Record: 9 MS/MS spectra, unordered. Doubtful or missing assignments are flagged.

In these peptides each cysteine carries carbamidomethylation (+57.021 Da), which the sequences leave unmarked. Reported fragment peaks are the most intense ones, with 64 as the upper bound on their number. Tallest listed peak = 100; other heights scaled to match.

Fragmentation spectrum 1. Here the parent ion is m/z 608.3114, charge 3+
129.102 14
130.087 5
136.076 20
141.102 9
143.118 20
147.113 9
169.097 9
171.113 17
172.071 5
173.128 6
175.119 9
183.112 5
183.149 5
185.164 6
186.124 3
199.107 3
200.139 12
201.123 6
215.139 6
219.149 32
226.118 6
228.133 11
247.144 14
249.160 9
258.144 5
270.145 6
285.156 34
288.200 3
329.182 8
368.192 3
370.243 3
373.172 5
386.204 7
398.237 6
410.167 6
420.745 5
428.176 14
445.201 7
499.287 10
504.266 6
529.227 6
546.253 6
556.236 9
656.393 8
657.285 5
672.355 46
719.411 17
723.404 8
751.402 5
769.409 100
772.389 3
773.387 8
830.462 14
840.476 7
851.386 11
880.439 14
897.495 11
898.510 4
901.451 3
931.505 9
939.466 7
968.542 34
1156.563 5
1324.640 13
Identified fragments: y1-H2O 129.102; y1-NH3 130.087; internal-PA-CO 141.102; a2 143.118; y1 147.113; internal-PA 169.097; b2 171.113; internal-TP 199.107; internal-NI-CO 200.139; internal-IT 215.139; internal-QP 226.118; internal-NI 228.133; y2-H2O 258.144; internal-TPA 270.145; b3 285.156; internal-NIT 329.182; a4 370.243; y3-H2O 373.172; b4 398.237; internal-SDQP 428.176; b5 499.287; y4 504.266; internal-PAGSDQ 556.236; y6 672.355; y7-H2O 751.402; y7 769.409; y8-NH3 880.439; y13 1324.640
Suggested sequence: AVNITPAGSDQPPALS[Formyl]EK
Confidence: 0.90
Monoisotopic mass: 1821.9109 Da
Precursor mass error: +0.8 ppm
Bond coverage: 8 of 17
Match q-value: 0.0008

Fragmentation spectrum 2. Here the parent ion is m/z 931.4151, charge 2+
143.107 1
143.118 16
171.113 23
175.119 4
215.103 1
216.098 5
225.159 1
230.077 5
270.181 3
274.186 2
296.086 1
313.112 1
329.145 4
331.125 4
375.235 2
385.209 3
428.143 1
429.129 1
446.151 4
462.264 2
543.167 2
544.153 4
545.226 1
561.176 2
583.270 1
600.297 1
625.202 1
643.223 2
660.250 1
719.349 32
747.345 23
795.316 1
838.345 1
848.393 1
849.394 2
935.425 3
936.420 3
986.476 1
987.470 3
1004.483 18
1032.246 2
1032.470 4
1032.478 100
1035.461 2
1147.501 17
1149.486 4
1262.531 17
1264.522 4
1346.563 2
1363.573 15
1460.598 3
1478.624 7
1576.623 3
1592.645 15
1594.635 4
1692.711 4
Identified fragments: a2 143.118; b2 171.113; y1 175.119; internal-VD 215.103; internal-NT 216.098; internal-DN 230.077; b3 270.181; y2 274.186; internal-DNT-H2O 313.112; internal-VDN 329.145; internal-DNT 331.125; y3 375.235; b4 385.209; internal-DNTD 446.151; y4 462.264; b6-NH3 583.270; b6 600.297; y6 719.349; y7 848.393; y8 935.425; y9 1032.478; y10 1147.501; y11 1262.531; y12-NH3 1346.563; y12 1363.573; y13-NH3 1460.598; y14 1592.645
Suggested sequence: AVVDNTDDPST[Formyl]PCSTVR
Confidence: 0.65
Lower-ranked matches: AVVDNTDDPSTPCS[Formyl]TVR, 0.15; AVVDNTDDPS[Formyl]TPCSTVR, 0.05
The fragments leave the site open.

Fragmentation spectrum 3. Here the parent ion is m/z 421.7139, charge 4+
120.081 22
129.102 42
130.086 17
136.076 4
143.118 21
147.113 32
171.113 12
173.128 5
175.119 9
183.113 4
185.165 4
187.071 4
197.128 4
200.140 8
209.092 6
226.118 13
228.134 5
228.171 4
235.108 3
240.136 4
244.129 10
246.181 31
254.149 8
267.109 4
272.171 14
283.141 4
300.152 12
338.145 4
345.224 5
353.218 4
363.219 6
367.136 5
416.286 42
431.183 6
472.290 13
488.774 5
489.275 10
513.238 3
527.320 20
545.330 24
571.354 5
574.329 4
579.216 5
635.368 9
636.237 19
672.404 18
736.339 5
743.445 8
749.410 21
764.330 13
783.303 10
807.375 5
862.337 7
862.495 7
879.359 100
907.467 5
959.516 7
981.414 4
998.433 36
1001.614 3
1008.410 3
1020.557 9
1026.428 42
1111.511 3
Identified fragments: immonium F 120.081; y1-H2O 129.102; y1-NH3 130.086; internal-GI-CO 143.118; y1 147.113; internal-GI 171.113; internal-EG 187.071; b2-H2O 226.118; y2-H2O 228.171; b2 244.129; y2 246.181; b3-H2O 283.141; internal-N[Deamidated]NH 367.136; y4 416.286; b8-H2O++ 431.183; y5-H2O 527.320; y5 545.330; internal-PN[Deamidated]NHD 579.216; a7 736.339; b7 764.330; b8-NH3 862.337; b8 879.359; a9 998.433; b9-H2O 1008.410; b9 1026.428
Suggested sequence: DKGPN[Deamidated]NHDFLEGIVK
Confidence: 0.60
Lower-ranked matches: DKGPNN[Deamidated]HDFLEGIVK, 0.35
The fragments leave the site open.

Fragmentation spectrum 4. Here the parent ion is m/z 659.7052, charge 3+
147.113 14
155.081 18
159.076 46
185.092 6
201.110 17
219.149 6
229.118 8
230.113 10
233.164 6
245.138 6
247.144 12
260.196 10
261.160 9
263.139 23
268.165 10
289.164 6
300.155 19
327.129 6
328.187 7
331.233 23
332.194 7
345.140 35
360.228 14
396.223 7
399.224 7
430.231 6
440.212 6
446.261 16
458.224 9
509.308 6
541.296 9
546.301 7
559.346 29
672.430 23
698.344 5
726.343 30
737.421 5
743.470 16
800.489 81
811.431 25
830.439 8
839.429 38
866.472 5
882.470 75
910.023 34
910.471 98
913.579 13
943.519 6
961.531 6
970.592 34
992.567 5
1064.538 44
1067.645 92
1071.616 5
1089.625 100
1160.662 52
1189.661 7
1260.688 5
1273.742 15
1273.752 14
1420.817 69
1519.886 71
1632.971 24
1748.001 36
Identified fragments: -
Suggested sequence: not identified

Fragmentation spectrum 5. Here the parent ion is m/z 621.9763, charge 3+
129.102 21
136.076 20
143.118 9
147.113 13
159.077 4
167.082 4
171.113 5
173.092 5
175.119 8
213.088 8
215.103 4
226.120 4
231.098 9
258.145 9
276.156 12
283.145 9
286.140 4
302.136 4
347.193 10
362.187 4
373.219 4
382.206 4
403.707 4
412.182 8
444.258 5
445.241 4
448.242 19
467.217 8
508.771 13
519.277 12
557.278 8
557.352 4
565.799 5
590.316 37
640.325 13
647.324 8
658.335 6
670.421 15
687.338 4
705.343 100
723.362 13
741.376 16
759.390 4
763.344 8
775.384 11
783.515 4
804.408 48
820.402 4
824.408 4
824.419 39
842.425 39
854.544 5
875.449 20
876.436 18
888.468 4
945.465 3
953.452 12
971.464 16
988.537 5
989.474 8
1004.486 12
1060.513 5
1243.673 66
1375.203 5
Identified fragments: y1-H2O 129.102; internal-AV-CO 143.118; y1 147.113; internal-AV 171.113; internal-AT 173.092; internal-ET-H2O 213.088; internal-VD 215.103; internal-ET 231.098; y2-H2O 258.145; y2 276.156; internal-AVD 286.140; internal-TEA 302.136; y3 347.193; y4 448.242; y5 519.277; y6 590.316; b6-H2O 640.325; b6 658.335; y7-H2O 687.338; y7 705.343; b7-H2O 741.376; b7 759.390; y8 804.408; b8-H2O 842.425; y9 875.449; b9-H2O 971.464; b9 989.474; y10 1004.486; b10 1060.513
Suggested sequence: [Formyl]-TLKGETTTEAVDAATAEK
Confidence: 0.60
Lower-ranked matches: TLKGET[Formyl]TTEAVDAATAEK, 0.15; T[Formyl]LKGETTTEAVDAATAEK, 0.15
The fragments leave the site open.

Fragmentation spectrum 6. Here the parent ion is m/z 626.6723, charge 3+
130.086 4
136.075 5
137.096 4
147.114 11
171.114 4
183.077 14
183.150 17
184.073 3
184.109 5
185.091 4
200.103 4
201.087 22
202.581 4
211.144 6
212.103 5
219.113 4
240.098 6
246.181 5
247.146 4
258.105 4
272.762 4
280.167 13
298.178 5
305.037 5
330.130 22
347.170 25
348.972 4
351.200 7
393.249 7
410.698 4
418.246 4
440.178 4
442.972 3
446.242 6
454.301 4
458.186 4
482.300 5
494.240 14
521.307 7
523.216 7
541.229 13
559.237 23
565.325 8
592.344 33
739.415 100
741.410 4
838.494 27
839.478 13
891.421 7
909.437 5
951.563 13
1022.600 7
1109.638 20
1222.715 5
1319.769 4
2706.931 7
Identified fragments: y1-NH3 130.086; y1 147.114; b2-H2O 183.077; internal-PL-CO 183.150; internal-AQ 200.103; b2 201.087; internal-PL 211.144; internal-FA 219.113; y2 246.181; internal-VF 247.146; internal-PLS-H2O 280.167; internal-PLS 298.178; b3 330.130; internal-FAQ 347.170; y3 393.249; b4-H2O 440.178; internal-VFAQ 446.242; b4 458.186; internal-PLSAL 482.300; internal-FAQF 494.240; y4 521.307; b5-H2O 541.229; b5 559.237; y5 592.344; y6 739.415; y7 838.494; b9-H2O 909.437; y8 951.563; y9 1022.600; y10 1109.638; y11 1222.715; y12 1319.769
Suggested sequence: [Formyl]-TAEQTPLSALVFAQFVK
Confidence: 0.80
Lower-ranked matches: T[Formyl]AEQTPLSALVFAQFVK, 0.05
The fragments leave the site open.

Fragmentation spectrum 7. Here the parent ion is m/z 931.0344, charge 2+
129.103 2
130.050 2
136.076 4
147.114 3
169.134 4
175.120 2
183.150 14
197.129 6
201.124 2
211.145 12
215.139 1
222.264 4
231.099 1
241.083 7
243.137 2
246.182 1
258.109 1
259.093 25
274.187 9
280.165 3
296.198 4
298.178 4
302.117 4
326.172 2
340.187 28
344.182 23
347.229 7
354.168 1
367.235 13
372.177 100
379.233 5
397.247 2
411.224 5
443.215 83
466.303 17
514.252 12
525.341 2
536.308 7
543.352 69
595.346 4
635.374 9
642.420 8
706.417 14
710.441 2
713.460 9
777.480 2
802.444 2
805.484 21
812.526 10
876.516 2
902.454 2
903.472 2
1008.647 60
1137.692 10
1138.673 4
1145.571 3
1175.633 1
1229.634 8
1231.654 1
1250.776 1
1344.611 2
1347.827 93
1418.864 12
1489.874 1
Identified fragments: y1-H2O 129.103; b1 130.050; y1 147.114; internal-PV-CO 169.134; internal-PI-CO 183.150; internal-PV 197.129; internal-VT 201.124; internal-PI 211.145; internal-EL-CO 215.139; a2 231.099; b2-H2O 241.083; internal-EL 243.137; y2 246.182; b2 259.093; internal-PVT-H2O 280.165; internal-PVV 296.198; internal-PVT 298.178; internal-EPV 326.172; internal-PIE 340.187; a3 344.182; y3 347.229; b3-H2O 354.168; internal-PVVA 367.235; b3 372.177; internal-VPVT 397.247; internal-APIE 411.224; b4 443.215; internal-PVVAV 466.303; b5 514.252; y5-H2O 525.341; internal-PIEPV 536.308; y5 543.352; internal-PIEPVV 635.374; y6 642.420; y7 713.460; y8 812.526; y10 1008.647; y11 1137.692; y12 1250.776; y13 1347.827; y14 1418.864
Suggested sequence: [Formyl]-TELAAPIEPVVAVPVTVK
Confidence: 0.90
Monoisotopic mass: 1860.0608 Da
Precursor mass error: -3.5 ppm
Bond coverage: 15 of 17
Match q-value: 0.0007

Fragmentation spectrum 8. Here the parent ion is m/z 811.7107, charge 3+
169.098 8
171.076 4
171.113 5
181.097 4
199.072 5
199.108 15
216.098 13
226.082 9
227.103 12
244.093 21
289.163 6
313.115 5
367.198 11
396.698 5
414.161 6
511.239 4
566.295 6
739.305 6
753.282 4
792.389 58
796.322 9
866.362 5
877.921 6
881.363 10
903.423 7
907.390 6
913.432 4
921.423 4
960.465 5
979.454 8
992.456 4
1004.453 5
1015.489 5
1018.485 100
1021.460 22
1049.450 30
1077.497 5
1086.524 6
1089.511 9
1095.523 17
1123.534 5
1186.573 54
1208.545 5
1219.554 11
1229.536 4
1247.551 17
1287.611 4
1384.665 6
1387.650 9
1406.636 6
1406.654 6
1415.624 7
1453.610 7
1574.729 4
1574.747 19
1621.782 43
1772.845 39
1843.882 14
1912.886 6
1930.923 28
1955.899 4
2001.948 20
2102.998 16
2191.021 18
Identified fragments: -
Suggested sequence: unassigned

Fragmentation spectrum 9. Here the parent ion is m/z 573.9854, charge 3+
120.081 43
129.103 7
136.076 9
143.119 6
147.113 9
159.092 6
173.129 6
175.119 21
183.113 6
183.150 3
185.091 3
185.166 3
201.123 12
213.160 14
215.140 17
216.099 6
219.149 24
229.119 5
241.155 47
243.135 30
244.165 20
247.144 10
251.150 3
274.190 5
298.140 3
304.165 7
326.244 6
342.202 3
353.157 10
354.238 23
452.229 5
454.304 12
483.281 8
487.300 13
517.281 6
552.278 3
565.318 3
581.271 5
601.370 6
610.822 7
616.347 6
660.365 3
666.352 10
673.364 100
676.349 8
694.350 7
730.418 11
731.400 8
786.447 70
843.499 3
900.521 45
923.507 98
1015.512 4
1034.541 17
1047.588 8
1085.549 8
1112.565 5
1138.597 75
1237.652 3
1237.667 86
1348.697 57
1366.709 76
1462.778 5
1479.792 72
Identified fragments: y1 175.119; internal-EV-CO 201.123; a2 213.160; internal-LE-CO 215.140; internal-SQ 216.099; internal-EV 229.119; b2 241.155; internal-LE 243.135; internal-HL 251.150; y2 274.190; a3 326.244; internal-VLE 342.202; internal-SQH 353.157; b3 354.238; internal-VSQH 452.229; b4 483.281; y4 487.300; y9-H2O++ 517.281; y11-NH3++ 610.822; y5 616.347; y6 673.364; y13-H2O++ 731.400; y7 786.447; y8 923.507; y9-NH3 1034.541; b9 1047.588; y10 1138.597; y11 1237.667; y12-H2O 1348.697; y12 1366.709; y13-NH3 1462.778; y13 1479.792
Suggested sequence: [Formyl]-LVLEVSQHLGENVVR
Confidence: 0.75

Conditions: The sample comes from Sordaria macrospora. Protein cleavage by trypsin. Acquisition was done on Q Exactive HF. Fragments with a clear isotope pattern were recalculated as singly charged ions.